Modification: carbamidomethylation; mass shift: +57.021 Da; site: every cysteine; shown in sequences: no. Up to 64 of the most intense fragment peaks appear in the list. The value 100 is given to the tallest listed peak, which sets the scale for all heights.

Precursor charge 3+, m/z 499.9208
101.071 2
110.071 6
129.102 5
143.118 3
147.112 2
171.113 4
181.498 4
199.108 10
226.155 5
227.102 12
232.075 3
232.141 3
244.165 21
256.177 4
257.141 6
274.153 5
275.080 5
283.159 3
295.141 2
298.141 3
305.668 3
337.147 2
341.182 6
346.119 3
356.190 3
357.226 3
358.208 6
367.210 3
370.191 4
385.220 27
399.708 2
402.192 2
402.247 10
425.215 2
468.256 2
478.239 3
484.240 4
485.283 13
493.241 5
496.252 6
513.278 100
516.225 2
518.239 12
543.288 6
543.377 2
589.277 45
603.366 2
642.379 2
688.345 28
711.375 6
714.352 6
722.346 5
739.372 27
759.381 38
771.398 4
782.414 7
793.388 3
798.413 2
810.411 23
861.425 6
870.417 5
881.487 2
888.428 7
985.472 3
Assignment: RVEQPEAVACNPK [secure, 99%]
Modifications: only the fixed ones
Error: +0.0 ppm
Share of listed intensity explained: 85%
Cleavages seen: 11 of 12
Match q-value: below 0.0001
Protein's organism: Toxoplasma gondii
Precursor neutral mass: 1496.741 Da
Order not fixed by the main ion series: R1-V2
Marked peaks:
101.071	imm Q
129.102	y1-18
143.118	internal AV-28
147.112	y1
171.113	internal AV
199.108	internal PE-28
226.155	y2-18
227.102	internal PE
232.075	internal AC
244.165	y2
256.177	b2
257.141	b4(2+)
275.080	internal CN
295.141	y5(2+)
298.141	internal PEA
305.668	b5(2+)
341.182	y3-17
346.119	internal ACN
357.226	a3
358.208	y3
367.210	b3-18
370.191	b6(2+)
385.220	b3
484.240	y9-18(2+)
485.283	a4
493.241	y9(2+)
496.252	b4-17
513.278	b4
518.239	y4
589.277	y5
688.345	y6
711.375	a6
722.346	b6-17
739.372	b6
759.381	y7
782.414	a7
793.388	b7-17
810.411	b7
870.417	y8-18
888.428	y8
985.472	y9

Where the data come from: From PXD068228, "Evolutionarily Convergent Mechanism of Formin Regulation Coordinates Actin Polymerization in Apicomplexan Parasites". Taxonomy: Toxoplasma gondii ME49. Recorded for this sample: strain: ME49; extract: in-gel tryptic digest. The digest was prepared with trypsin. The mass spectrometer was Orbitrap Eclipse.